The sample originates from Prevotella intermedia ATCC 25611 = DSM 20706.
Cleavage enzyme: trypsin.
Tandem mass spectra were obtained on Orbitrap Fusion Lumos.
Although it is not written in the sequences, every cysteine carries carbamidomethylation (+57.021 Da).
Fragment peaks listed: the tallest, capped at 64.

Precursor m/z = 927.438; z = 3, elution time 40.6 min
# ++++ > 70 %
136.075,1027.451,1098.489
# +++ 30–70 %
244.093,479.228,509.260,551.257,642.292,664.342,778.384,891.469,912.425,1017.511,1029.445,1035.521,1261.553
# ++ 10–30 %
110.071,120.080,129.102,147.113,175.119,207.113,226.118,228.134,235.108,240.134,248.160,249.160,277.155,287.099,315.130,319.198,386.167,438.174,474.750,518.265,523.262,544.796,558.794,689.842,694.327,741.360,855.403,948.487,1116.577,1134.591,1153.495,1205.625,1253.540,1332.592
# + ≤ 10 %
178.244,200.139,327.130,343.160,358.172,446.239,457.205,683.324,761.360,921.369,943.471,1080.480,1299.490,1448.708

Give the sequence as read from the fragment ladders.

For the precursor at m/z 927.438 in charge state 3+, the neutral mass is 2779.292 Da.

Start at 19.018 (water plus a proton) and follow the y series from the C-terminus:
y1 147.113: +128.095 = K
y2 248.160: +101.047 = T
y3 319.198: +71.038 = A
y4 479.228: +160.030 = C(+57.02)
y5 642.292: +163.064 = Y
y6 741.360: +99.068 = V
y7 855.403: +114.043 = N
y8 912.425: +57.022 = G
y9 1027.451: +115.026 = tentatively D
y10 1098.489: +71.038 = A
y11 1261.553: +163.064 = Y
y12 1332.592: +71.039 = A
From the end of the y ladder to the whole peptide (MH+): 1447.71 = an unresolved gap

From a start of one proton (1.007), the b ions read from the N-terminal end:
b2 244.093: +243.086 = a gap (could be D + Q, or E + N, or G + W, in either order)
b4 438.174: +194.081 = a gap (could be G + H, in either order)
b5 551.257: +113.083 = L/I
b6 664.342: +113.085 = L/I
b7 778.384: +114.042 = N
b8 891.469: +113.085 = L/I
b9 948.487: +57.018 = G
b10 1035.521: +87.034 = S
b11 1134.591: +99.070 = V
b12 1205.625: +71.034 = A
b ion 1448.708: +243.083 = a gap (could be D + Q, or E + N, or G + W, in either order)

Sequence with mass gaps: [gap 243.086][gap 194.081]LLNLGSVA[gap 243.083]AYA[gap 115.026]GNVYCATK. L is written for L/I.

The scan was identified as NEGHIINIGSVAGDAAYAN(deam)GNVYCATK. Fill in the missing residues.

243.086 Da is NE, whose residues add up to 243.086.
194.081 Da is GH, whose residues add up to 194.080.
243.083 Da is GDA, whose residues add up to 243.086.
115.026 Da is N(deam), whose residues add up to 115.027.
The peptide's calculated mass is 2779.287 Da.

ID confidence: very high, 99%
Fragment matches: 110.071 imm H, 129.102 y1-H2O+, 136.075 imm Y, 147.113 y1+, 200.139 internal-IN-CO, 207.113 internal-AY-CO, 228.134 internal-IN, 235.108 internal-AY, 244.093 b2+, 248.160 y2+, 287.099 internal-N(deam)GN, 315.130 internal-AGDA, 319.198 y3+, 343.160 internal-VAGD, 386.167 internal-N(deam)GNV, 438.174 b4+, 446.239 b8++, 474.750 b9++, 479.228 y4+, 509.260 b10-H2O++, 518.265 b10++, 523.262 a5+, 551.257 b5+, 558.794 b11-H2O++, 642.292 y5+, 664.342 b6+, 741.360 y6+, 761.360 b7-NH3+, 778.384 b7+, 855.403 y7+, 891.469 b8+, 912.425 y8+, 948.487 b9+, 1017.511 b10-H2O+, 1027.451 y9+, 1035.521 b10+, 1080.480 y10-H2O+, 1098.489 y10+, 1116.577 b11-H2O+, 1134.591 b11+, 1205.625 b12+, 1261.553 y11+, 1332.592 y12+, 1448.708 b15+